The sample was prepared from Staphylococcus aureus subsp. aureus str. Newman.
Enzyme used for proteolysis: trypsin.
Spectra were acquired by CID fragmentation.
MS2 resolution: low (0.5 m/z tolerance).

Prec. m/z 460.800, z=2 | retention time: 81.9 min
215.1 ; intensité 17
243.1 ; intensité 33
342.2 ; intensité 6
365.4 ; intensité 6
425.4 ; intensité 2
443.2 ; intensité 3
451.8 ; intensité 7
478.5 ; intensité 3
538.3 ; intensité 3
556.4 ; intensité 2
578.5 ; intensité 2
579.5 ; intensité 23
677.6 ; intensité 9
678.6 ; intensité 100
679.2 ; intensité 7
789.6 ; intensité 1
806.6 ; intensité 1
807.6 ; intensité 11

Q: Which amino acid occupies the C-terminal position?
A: Lysine [K].

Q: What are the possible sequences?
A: IEVTIPLK[Label:13C(6)15N(2)]
Confidence: 0.99

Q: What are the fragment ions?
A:
215.1	a2
243.1	b2
342.2	b3
365.4	y3
425.4	b4-H2O
443.2	b4
478.5	y4
538.3	b5-H2O
556.4	b5
579.5	y5
678.6	y6
789.6	y7-H2O
807.6	y7